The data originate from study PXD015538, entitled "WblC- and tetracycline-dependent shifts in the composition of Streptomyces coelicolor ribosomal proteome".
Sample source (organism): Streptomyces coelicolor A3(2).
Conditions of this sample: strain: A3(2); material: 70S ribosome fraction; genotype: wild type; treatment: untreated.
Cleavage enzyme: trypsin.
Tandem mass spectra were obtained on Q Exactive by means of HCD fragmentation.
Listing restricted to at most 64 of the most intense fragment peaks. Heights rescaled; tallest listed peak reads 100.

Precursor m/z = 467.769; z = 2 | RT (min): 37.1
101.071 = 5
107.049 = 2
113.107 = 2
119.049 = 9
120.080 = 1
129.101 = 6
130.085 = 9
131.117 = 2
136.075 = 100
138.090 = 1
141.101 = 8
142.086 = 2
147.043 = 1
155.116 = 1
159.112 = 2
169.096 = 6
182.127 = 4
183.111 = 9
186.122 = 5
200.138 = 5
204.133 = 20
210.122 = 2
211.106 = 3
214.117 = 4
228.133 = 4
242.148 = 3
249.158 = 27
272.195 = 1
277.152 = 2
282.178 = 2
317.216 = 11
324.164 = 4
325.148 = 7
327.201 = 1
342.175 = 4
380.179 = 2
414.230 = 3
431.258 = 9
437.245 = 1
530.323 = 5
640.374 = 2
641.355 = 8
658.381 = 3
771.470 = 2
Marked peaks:
530.323	y4
658.381	y5 +Q
771.470	y6 +I
277.152	b2 +YI
640.374	y5-H2O
641.355	y5-NH3
249.158	a2
242.148	internal IQ
101.071	imm. Q
136.075	imm. Y
Peptide call: YIQIIER (good)
Mods: none | Chemical formula: C43H71N11O12 | Explained intensity: 51% | Bonds covered: 3 of 6 | Source protein: Large membrane protein (SCO3289, Q9X881) | Order not fixed by the main ion series: I4-R7